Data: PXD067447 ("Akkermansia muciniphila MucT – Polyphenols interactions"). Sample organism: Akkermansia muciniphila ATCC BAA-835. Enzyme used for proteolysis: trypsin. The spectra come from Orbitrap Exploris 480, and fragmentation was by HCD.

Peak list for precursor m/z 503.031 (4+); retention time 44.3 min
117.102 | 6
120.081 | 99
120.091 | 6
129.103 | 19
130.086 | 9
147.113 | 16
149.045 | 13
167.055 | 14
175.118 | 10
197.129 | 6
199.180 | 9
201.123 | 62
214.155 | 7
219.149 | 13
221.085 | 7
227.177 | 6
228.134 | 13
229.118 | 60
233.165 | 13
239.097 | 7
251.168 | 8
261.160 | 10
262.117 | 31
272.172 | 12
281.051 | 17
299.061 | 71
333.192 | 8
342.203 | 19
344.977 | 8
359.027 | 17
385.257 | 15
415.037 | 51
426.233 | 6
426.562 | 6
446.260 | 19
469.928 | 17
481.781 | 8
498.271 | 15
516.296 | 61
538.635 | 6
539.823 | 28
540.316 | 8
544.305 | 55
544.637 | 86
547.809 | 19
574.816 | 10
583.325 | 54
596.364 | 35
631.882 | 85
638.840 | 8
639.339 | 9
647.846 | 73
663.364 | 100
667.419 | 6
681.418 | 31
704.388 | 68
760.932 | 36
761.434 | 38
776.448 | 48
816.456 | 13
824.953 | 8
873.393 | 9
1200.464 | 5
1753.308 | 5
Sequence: GGFVQLLEAVHEVEGIRR
Probability correct: 0.75
Lower-ranked matches: GGFVQLLEAVHEVEGLRR 0.20
Leucine and isoleucine cannot be told apart here.
Measured neutral mass: 2008.095 Da
Peak labels (top candidate):
175.118	y1
251.168	y4++
498.271	y8++
547.809	y9++
583.325	y10++
647.846	y11++
704.388	y12++
469.928	y12+++
760.932	y13++
824.953	y14++
262.117	b3
574.816	y10-NH3++
638.840	y11-H2O++
639.339	y11-NH3++
816.456	y14-NH3++
120.081	imm(F)
761.434	y13++ 13C